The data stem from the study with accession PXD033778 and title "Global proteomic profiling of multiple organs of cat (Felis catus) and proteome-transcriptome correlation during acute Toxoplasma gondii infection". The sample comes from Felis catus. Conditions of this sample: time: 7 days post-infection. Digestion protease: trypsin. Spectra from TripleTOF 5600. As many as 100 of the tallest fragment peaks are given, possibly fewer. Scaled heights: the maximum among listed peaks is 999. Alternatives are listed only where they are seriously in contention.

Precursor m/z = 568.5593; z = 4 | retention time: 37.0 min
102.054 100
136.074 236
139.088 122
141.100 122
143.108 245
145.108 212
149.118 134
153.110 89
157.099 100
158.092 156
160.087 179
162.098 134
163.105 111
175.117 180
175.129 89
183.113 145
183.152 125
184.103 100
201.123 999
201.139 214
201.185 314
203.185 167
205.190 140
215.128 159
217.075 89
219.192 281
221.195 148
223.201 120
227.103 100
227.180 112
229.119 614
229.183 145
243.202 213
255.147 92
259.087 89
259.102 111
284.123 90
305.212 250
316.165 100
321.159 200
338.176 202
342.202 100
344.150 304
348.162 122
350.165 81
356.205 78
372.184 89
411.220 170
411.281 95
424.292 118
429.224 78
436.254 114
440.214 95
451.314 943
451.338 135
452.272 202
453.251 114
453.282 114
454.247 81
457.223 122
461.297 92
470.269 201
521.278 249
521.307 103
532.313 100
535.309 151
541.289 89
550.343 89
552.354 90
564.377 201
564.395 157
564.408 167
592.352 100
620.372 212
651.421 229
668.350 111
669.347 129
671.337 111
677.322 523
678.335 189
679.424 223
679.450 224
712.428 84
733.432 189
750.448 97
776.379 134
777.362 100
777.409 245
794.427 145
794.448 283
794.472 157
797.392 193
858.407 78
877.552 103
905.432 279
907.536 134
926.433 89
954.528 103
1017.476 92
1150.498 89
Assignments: 175.117 [y1 +R]; 470.269 [y4 +PPT]; 954.528 [y8]; 521.278 [b2 +[iTRAQ8plex]-SE]; 733.432 [b4 +VI]; 158.092 [y1-NH3]; 453.251 [y4-NH3]; 592.352 [a3]; 102.054 [immonium E]; 305.212 [cleaved tag]
Matches:
1) [iTRAQ8plex]-SEVIGDGNQIEIEIPPTR (0.90)
Molecular formula: C91[13C]7H163N26[15N]O34
Explained intensity: 10%
Cleavages seen: 5 of 17
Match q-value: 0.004
Source protein: Phenylalanine--tRNA ligase beta subunit (FARSB, A0ABI7ZA70)
Location: 338-355
Species: Felis catus
Precursor neutral mass: 2270.208 Da
Residues whose order the peaks leave open: S1-E2, V3-I4, G5-I10, E11-I14, P15-T17